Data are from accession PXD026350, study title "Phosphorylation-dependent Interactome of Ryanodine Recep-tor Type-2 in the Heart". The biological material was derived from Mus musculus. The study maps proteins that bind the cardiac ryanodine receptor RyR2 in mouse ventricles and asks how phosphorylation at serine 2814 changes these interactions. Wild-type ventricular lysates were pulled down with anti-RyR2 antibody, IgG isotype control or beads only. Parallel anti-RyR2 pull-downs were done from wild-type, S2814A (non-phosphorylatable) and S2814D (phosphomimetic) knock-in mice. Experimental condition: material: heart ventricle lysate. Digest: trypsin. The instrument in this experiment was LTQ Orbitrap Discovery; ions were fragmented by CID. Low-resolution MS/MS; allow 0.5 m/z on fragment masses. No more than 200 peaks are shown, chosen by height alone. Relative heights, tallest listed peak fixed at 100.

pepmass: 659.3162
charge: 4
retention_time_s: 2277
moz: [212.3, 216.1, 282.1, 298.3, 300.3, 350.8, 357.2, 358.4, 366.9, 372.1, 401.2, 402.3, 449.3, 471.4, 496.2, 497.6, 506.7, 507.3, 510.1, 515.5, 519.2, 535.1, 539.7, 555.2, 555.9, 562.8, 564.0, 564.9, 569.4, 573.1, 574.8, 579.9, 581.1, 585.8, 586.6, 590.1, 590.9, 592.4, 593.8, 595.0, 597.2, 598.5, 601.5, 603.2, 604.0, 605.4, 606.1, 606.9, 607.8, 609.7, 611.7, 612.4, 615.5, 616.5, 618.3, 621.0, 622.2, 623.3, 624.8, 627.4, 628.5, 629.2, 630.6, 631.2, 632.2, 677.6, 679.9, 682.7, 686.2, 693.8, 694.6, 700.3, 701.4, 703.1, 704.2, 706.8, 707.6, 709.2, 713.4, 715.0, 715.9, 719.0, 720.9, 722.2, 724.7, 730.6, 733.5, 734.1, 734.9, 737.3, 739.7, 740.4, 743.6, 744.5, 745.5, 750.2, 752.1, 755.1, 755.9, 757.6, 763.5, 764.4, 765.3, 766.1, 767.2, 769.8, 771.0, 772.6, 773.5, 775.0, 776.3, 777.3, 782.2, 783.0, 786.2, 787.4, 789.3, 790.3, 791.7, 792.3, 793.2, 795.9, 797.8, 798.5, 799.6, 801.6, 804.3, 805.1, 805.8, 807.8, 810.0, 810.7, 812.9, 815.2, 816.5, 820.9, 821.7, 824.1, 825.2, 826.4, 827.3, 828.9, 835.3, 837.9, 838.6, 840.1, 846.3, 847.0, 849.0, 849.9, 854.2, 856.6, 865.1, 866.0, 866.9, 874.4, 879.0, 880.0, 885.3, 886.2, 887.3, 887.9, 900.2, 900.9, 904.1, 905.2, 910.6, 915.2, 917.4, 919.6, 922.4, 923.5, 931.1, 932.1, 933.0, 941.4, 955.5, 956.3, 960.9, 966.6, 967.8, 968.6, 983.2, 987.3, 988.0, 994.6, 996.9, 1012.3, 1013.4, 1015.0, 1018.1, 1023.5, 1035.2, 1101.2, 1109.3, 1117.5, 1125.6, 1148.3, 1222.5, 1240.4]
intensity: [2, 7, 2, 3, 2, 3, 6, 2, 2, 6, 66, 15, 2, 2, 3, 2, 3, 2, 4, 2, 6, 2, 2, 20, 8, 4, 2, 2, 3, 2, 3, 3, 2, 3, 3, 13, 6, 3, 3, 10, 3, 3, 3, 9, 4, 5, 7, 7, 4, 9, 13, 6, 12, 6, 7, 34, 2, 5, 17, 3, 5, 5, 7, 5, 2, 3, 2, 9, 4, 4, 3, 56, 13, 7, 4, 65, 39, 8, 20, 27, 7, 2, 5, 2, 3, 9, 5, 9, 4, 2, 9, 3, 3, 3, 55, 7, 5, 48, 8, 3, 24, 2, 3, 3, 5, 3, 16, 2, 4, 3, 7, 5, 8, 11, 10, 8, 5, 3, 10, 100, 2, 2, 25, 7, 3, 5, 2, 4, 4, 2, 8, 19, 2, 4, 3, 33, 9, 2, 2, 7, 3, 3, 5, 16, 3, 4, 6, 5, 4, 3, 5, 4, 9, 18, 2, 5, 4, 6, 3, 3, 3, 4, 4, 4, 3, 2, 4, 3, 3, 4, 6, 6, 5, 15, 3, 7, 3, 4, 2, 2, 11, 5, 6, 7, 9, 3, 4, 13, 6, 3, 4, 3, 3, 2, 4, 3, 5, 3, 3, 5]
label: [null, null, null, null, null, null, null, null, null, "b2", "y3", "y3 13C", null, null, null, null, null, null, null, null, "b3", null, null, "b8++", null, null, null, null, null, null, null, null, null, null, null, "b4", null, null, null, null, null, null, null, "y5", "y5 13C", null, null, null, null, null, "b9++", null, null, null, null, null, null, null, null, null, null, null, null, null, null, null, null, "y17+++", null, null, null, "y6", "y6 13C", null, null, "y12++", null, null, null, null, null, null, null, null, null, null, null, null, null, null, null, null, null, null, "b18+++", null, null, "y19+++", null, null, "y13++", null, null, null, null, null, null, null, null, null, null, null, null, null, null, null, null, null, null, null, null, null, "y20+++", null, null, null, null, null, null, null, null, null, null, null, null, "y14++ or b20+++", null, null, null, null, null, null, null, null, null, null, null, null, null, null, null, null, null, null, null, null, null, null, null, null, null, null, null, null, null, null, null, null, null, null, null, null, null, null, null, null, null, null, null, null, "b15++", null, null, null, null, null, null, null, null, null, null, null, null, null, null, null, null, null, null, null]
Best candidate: (cam)-WQM(ox)ALYKDLPNRTEDPSDPER
How sure: moderate
Measured neutral mass: 2633.236 Da